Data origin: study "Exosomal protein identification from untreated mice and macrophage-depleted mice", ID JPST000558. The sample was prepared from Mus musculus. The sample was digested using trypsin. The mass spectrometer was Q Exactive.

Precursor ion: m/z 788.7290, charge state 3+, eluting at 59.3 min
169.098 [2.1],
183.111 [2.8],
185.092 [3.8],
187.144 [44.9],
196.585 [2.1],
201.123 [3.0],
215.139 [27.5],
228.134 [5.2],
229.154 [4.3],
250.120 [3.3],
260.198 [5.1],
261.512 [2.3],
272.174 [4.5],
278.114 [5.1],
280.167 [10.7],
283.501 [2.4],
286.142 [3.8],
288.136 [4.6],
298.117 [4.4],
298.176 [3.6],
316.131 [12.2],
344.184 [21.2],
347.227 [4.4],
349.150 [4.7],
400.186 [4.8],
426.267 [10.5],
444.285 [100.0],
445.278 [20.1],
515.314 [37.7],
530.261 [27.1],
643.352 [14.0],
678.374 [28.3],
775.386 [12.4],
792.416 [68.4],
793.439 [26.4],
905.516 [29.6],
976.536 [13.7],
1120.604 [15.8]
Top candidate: TLEWIGDINSDGSAINYAPSIK
How sure: high
Lower-ranked matches: n/a
Molecular formula: C105H162N26O36 | Intensity explained: 89% | Backbone bonds with an ion: 14 of 21 | Observed mass: 2363.165 Da
Peak annotations:
  260.198 y2
  347.227 y3
  444.285 y4
  515.314 y5
  678.374 y6
  792.416 y7
  905.516 y8
  976.536 y9
  1120.604 y11
  775.386 y15(2+)
  215.139 b2
  344.184 b3
  530.261 b4
  643.352 b5
  426.267 y4-H2O
  187.144 a2
  169.098 int AP
  183.111 int SI-H2O
  185.092 int PS
  201.123 int SI
  228.134 int IN
  250.120 int NY-CO
  278.114 int NY
  280.167 int PSI-H2O
  286.142 int IGD
  288.136 int EW-CO
  298.117 int EW-H2O
  298.176 int PSI
  316.131 int EW
  349.150 int NYA